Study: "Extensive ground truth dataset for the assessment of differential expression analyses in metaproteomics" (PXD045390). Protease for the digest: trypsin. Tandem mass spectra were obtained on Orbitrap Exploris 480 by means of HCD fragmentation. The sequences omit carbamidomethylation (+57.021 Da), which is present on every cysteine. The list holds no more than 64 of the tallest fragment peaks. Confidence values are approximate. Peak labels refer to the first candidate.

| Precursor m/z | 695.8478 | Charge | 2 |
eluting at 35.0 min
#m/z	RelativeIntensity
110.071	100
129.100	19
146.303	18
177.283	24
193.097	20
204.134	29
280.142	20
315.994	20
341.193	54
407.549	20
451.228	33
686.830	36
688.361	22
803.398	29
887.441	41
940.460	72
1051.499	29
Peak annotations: 204.134 -> y2 +GK | 341.193 -> y3 +H | 803.398 -> y7 | 940.460 -> y8 +H | 451.228 -> b4 | 887.441 -> b8 | 129.100 -> y1-H2O | 110.071 -> H immonium
Rank 1: EIAHHDALYHGK - weak; or ELAHHDALYHGK - weak
The I/L forms fit the peaks equally well.